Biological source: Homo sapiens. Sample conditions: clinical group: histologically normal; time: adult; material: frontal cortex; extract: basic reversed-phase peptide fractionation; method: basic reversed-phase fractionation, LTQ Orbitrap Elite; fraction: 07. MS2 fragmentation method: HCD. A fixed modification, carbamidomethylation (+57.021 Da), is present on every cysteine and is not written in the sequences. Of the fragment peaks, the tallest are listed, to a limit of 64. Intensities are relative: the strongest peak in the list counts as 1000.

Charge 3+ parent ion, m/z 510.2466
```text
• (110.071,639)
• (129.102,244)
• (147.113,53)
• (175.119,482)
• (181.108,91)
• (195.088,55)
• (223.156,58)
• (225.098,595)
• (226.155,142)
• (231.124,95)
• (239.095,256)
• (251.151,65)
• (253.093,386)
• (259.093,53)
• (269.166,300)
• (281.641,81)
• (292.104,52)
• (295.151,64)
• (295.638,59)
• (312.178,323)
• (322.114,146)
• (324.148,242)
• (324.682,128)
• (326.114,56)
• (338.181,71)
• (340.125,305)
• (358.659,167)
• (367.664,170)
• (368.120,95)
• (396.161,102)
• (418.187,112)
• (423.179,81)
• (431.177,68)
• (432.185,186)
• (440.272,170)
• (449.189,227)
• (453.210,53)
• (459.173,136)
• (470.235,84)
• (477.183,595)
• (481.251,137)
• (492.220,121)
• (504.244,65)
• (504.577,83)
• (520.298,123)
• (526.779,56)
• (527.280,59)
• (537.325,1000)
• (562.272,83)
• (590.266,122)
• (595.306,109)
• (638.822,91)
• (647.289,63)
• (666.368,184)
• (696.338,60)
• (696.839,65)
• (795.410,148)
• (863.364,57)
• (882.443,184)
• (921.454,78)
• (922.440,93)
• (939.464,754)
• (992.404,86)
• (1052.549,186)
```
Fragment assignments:
* 175.119 = y1
* 312.178 = y2
* 440.272 = y3
* 537.325 = y4
* 269.166 = y4²⁺
* 666.368 = y5
* 795.410 = y6
* 882.443 = y7
* 939.464 = y8
* 470.235 = y8²⁺
* 1052.549 = y9
* 526.779 = y9²⁺
* 595.306 = y10²⁺
* 638.822 = y11²⁺
* 696.338 = y12²⁺
* 253.093 = b2
* 340.125 = b3
* 477.183 = b4
* 239.095 = b4²⁺
* 590.266 = b5
* 295.638 = b5²⁺
* 647.289 = b6
* 324.148 = b6²⁺
* 367.664 = b7²⁺
* 863.364 = b8
* 432.185 = b8²⁺
* 992.404 = b9
* 295.151 = y2-NH3
* 520.298 = y4-NH3
* 324.682 = y5-H2O²⁺
* 921.454 = y8-H2O
* 922.440 = y8-NH3
* 322.114 = b3-H2O
* 459.173 = b4-H2O
* 358.659 = b7-H2O²⁺
* 423.179 = b8-H2O²⁺
* 225.098 = a2
* 449.189 = a4
* 562.272 = a5
* 504.244 = precursor-H2O³⁺
* 223.156 = internal HL-CO
* 226.155 = internal PK
* 251.151 = internal HL
* 259.093 = internal EE
* 338.181 = internal SHL
* 453.210 = internal DSHL
* 110.071 = imm(H)
* 504.577 = precursor-H2O³⁺ iso1
* 527.280 = y9²⁺ iso1
* 696.839 = y12²⁺ iso1
Top candidate: HDSHLGSEEPKHR (99%)
Elemental formula: C63H97N23O22 | Protein match: Excitatory amino acid transporter 2 (SLC1A2, P43004) | Protein's organism: Homo sapiens | Residues the ladder does not order: none